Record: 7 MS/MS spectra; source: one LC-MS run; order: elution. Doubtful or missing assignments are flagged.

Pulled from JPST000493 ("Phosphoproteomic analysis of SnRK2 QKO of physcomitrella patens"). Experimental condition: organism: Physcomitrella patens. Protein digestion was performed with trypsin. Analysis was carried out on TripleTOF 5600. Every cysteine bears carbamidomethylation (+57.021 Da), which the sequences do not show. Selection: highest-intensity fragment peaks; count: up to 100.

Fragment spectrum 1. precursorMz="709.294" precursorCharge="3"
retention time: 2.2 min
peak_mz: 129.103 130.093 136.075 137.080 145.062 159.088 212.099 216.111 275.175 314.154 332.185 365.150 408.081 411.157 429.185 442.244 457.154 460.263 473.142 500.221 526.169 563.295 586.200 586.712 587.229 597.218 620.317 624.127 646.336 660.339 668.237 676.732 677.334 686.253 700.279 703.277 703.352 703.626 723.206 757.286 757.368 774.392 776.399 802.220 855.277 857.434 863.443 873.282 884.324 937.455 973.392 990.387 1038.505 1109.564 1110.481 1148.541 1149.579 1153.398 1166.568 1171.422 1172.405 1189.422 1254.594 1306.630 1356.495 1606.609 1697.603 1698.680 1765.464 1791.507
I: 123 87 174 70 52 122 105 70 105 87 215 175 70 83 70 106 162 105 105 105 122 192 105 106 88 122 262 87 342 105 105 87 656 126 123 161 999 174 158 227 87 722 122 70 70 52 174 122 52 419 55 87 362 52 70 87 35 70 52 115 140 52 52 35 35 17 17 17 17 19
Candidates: {"TS[+79.9663]SGNM[+15.9949]GAASGATYAGWQGQK": "40%", "TSS[+79.9663]GNM[+15.9949]GAASGATYAGWQGQK": "30%", "T[+79.9663]SSGNM[+15.9949]GAASGATYAGWQGQK": "15%"}
Same sequence; the site is what is uncertain.
Identified fragments for the leading candidate: 129.103 [y1-18]; 136.075 [immonium Y]; 145.062 [internal-SG]; 275.175 [y2]; 442.244 [y4-18]; 646.336 [y5]; 703.352 [y6]; 703.626 [precursor-17^3+]; 757.368 [y7-17]; 774.392 [y7]; 855.277 [b9-18]; 873.282 [b9]; 937.455 [y8]; 990.387 [b12-98]; 1038.505 [y9]; 1148.541 [y11-18]; 1166.568 [y11]; 1171.422 [b13-18]; 1172.405 [b13-17]; 1189.422 [b13]; 1306.630 [y13-18]

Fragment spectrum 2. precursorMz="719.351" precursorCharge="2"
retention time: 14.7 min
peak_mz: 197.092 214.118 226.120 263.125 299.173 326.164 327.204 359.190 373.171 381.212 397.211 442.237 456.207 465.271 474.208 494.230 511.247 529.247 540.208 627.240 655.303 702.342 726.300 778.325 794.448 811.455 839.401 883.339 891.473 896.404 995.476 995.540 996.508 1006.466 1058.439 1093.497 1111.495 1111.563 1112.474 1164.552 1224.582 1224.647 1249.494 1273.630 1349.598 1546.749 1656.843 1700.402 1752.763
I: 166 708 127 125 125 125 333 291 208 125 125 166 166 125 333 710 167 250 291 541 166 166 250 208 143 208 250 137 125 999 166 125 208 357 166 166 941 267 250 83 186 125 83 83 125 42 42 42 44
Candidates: {"VNISQGLVST[+79.9663]PDK": "95%"}
Identified fragments: 197.092 [b2-17]; 214.118 [b2]; 327.204 [b3]; 359.190 [y3]; 397.211 [b4-17]; 442.237 [y4-98]; 540.208 [y4]; 627.240 [y5]; 726.300 [y6]; 794.448 [b8-17]; 811.455 [b8]; 839.401 [y7]; 896.404 [y8]; 1006.466 [y9-18]; 1093.497 [y10-18]; 1111.495 [y10]; 1224.582 [y11]

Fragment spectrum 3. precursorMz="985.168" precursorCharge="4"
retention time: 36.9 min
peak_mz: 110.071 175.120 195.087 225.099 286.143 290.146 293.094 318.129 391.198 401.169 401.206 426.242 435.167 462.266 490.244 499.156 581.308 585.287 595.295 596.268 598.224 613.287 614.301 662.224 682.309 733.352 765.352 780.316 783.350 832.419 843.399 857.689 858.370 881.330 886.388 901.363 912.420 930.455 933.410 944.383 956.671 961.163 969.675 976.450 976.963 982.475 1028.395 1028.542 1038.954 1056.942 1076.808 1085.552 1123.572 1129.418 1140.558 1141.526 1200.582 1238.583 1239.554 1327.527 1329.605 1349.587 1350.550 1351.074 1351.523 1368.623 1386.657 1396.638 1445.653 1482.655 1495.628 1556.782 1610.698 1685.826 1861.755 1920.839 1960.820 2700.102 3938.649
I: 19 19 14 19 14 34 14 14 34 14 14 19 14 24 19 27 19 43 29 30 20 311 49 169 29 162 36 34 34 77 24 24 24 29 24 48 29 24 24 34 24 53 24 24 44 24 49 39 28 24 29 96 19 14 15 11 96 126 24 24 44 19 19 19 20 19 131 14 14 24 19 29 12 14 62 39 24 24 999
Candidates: {"[+42.0106]-M[+15.9949]DHGYPANQGPTPAHNDIHTQDDEPLFTS[+79.9663]PPEDR": "85%"}
Identified fragments: 110.071 [immonium H]; 175.120 [y1]; 290.146 [y2]; 499.156 [b4]; 595.295 [y5-18]; 596.268 [y5-17]; 598.224 [b5-64]; 613.287 [y5]; 662.224 [b5]; 682.309 [y6-98]; 783.350 [y7-98]; 857.689 [b23^3+]; 881.330 [y7]; 933.410 [y16-98^2+]; 1028.395 [y8]; 1038.954 [y17^2+]; 1129.418 [b10]; 1140.558 [y10-98]; 1327.527 [b12]; 1349.587 [y11-18]; 1350.550 [b24^2+]; 1495.628 [b14]; 1861.755 [b17]; 2700.102 [b24]
Likely interfering peptide: DAVEGLGEDGPVVGGEVTDR, 2+, precursor 985.97. Ions: 585.287 [b6]; 832.419 [y8]; 1085.552 [y11]; 1200.582 [y12]; 1238.583 [b13]

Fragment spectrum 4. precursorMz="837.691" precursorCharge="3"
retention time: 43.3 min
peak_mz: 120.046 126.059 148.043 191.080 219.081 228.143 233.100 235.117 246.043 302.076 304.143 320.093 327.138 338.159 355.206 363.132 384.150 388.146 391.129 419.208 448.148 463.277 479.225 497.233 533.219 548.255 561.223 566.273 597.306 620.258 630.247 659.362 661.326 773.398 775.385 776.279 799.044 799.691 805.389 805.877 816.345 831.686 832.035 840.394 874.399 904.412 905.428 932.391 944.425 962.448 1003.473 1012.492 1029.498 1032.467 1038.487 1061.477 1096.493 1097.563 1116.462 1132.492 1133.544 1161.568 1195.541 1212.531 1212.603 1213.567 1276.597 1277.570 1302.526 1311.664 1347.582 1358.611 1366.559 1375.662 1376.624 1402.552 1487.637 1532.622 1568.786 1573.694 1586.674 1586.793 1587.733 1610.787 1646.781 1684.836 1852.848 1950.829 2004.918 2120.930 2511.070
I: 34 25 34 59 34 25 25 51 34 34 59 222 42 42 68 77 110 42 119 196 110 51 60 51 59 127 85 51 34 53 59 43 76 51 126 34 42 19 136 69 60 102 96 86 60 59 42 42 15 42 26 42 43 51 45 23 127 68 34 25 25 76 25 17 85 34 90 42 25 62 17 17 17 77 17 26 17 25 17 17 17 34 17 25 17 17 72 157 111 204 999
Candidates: {"GDM[+15.9949]AGLSSS[+79.9663]PHVDGSLENLEPM[+15.9949]R": "70%", "GDM[+15.9949]AGLSS[+79.9663]SPHVDGSLENLEPM[+15.9949]R": "20%", "GDM[+15.9949]AGLS[+79.9663]SSPHVDGSLENLEPM[+15.9949]R": "5%"}
Same sequence; the site is what is uncertain.
Identified fragments for the leading candidate: 302.076 [b3-18]; 304.143 [y2-18]; 320.093 [b3]; 363.132 [a4]; 384.150 [b5-64]; 391.129 [b4]; 419.208 [y3]; 448.148 [b5]; 548.255 [y4]; 561.223 [b6]; 630.247 [b7-18]; 661.326 [y5]; 775.385 [y6]; 805.389 [y14^2+]; 831.686 [precursor-18^3+]; 904.412 [y7]; 932.391 [y16^2+]; 1032.467 [y18^2+]; 1096.493 [y20^2+]; 1097.563 [y10-64]; 1161.568 [y10]; 1276.597 [y11]; 1311.664 [y12-64]; 1358.611 [y12-17]; 1375.662 [y12]; 1852.848 [y17-98]; 1950.829 [y17]; 2120.930 [y19]; 2511.070 [precursor]

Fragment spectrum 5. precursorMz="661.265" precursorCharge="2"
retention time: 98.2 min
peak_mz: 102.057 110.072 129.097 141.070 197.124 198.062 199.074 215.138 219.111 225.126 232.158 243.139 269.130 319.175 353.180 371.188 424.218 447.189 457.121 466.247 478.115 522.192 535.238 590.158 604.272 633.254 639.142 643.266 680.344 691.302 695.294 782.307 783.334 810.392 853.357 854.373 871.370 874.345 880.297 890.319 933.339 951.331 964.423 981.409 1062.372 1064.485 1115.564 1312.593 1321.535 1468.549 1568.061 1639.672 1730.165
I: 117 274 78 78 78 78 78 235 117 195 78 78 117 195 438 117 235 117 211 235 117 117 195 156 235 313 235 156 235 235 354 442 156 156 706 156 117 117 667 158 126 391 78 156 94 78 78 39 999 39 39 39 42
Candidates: {"ELQASCS[+79.9663]FSGR": "95%"}
Identified fragments: 215.138 [a2]; 225.126 [b2-18]; 243.139 [b2]; 319.175 [y3]; 353.180 [b3-18]; 371.188 [b3]; 424.218 [b4-18]; 466.247 [y4]; 695.294 [y6-98]; 853.357 [y8-98]; 880.297 [y7]; 933.339 [y8-18]; 951.331 [y8]; 981.409 [y9-98]; 1062.372 [y9-17]

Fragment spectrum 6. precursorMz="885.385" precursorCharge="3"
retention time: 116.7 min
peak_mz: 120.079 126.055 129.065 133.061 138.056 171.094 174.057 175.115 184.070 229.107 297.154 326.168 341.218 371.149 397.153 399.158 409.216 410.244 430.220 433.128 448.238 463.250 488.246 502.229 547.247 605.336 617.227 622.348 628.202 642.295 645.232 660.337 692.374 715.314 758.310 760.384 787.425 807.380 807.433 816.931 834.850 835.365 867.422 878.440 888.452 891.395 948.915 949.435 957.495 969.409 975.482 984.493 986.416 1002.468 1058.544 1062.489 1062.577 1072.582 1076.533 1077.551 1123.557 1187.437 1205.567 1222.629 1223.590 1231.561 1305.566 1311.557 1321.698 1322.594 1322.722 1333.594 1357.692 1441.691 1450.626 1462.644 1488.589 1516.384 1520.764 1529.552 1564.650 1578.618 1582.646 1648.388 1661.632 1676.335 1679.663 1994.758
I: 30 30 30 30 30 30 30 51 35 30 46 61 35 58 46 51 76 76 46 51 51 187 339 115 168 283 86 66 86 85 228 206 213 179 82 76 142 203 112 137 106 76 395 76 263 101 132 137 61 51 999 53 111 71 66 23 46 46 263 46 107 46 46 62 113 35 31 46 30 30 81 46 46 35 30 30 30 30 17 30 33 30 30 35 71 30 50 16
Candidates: {"S[+79.9663]YSNLLDLNEDSM[+15.9949]TPADSPVSFR": "50%", "SYS[+79.9663]NLLDLNEDSM[+15.9949]TPADSPVSFR": "45%"}
Same sequence; the site is what is uncertain.
Identified fragments for the leading candidate: 120.079 [immonium F]; 341.218 [internal-NLL]; 409.216 [y3]; 488.246 [y9^2+]; 547.247 [b5-98]; 605.336 [y5]; 617.227 [a5]; 628.202 [b5-17]; 645.232 [b5]; 660.337 [b6-98]; 692.374 [y6]; 758.310 [b6]; 834.850 [y15^2+]; 878.440 [y8]; 888.452 [b8-98]; 891.395 [y16^2+]; 948.915 [y17^2+]; 957.495 [y9-18]; 969.409 [b8-17]; 975.482 [y9]; 986.416 [b8]; 1058.544 [y10-18]; 1076.533 [y10]; 1205.567 [y11-18]; 1223.590 [y11]; 1333.594 [b12-98]; 1578.618 [b13]; 1661.632 [b14-18]; 1679.663 [b14]

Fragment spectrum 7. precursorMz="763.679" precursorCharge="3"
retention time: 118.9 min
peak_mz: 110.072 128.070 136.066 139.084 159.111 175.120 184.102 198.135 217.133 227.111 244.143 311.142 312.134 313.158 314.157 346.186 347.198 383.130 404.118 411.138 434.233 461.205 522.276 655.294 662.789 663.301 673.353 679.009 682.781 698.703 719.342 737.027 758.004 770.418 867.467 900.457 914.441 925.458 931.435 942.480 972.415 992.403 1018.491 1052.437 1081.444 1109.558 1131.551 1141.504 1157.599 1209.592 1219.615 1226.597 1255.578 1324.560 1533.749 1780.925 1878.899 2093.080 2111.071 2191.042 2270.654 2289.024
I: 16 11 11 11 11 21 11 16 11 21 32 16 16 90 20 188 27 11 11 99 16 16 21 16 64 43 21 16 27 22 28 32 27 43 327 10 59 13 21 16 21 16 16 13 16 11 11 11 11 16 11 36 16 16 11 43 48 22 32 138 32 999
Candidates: {"SRS[+79.9663]PFVSNGSRS[+79.9663]PPLVDGNR": "80%", "SRS[+79.9663]PFVSNGS[+79.9663]RSPPLVDGNR": "15%"}
Same sequence; the site is what is uncertain.
Identified fragments for the leading candidate: 175.120 [y1]; 227.111 [b2-17]; 244.143 [b2]; 313.158 [b3-98]; 346.186 [y3]; 411.138 [b3]; 434.233 [y8^2+]; 461.205 [y4]; 662.789 [b12-98^2+]; 673.353 [y6]; 758.004 [precursor-17^3+]; 770.418 [y7]; 867.467 [y8]; 914.441 [b9-98]; 931.435 [y17-17^2+]; 972.415 [b17^2+]; 992.403 [b18-17^2+]; 1081.444 [b10-18]; 1157.599 [b11-98]; 1255.578 [b11]; 1324.560 [b12-98]; 1780.925 [y17-98]; 1878.899 [y17]; 2289.024 [precursor]